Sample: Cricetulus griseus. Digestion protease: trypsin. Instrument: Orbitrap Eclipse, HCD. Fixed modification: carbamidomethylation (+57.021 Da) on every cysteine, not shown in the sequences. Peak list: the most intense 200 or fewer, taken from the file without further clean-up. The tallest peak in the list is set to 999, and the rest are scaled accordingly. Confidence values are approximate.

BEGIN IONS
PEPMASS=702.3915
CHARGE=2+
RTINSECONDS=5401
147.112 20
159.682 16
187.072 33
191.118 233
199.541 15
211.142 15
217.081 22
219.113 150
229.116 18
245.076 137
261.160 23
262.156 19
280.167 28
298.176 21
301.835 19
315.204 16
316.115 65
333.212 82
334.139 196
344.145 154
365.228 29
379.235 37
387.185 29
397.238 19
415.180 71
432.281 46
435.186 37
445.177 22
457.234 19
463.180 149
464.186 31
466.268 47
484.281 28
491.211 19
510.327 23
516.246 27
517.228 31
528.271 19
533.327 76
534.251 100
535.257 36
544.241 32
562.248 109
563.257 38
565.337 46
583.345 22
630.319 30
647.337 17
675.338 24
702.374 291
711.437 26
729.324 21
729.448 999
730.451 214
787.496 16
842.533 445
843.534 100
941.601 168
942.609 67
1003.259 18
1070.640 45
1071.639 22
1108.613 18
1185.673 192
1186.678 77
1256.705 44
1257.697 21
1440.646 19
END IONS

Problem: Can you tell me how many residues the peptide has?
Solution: Its length is 13 residues.

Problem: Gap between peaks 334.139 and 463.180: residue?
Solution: Taking the difference yields 129.041, in agreement with glutamate (E), residue mass 129.043.

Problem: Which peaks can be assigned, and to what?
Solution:
ion	m/z
y1	147.112
y3	333.212
y4	432.281
y5	533.327
y7	729.448
y7^2	365.228
y8	842.533
y9	941.601
y10	1070.640
y11	1185.673
y12	1256.705
b2	219.113
b3	334.139
b4	463.180
b5	562.248
b6	675.338
y3-H2O	315.204
y7-H2O	711.437
b5-H2O	544.241
a2	191.118
a4	435.186
a5	534.251
a6	647.337
internal-AD	187.072
internal-IP	211.142
internal-DE-CO	217.081
internal-EV	229.116
internal-DE	245.076
internal-PVT-H2O	280.167
internal-PVT	298.176
internal-ADE	316.115
internal-DEV	344.145
internal-ADEV	415.180
internal-PVTVSV	583.345
b4 M+1	464.186
a5 M+1	535.257
b5 M+1	563.257
y7 M+1	730.451
y8 M+1	843.534
y9 M+1	942.609
y10 M+1	1071.639
y11 M+1	1186.678

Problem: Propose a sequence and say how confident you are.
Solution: FADEVIPVTVSVK 99%

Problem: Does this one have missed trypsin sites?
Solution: Zero.

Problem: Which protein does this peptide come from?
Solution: Acetyl-CoA acetyltransferase, mitochondrial (Acat1, G3I0C8), residues 228 to 240.

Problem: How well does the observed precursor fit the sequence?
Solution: By calculation the m/z is 702.3927, which means an error of -1.7 ppm.

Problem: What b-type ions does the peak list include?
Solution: b2, b3, b4, b5 and b6.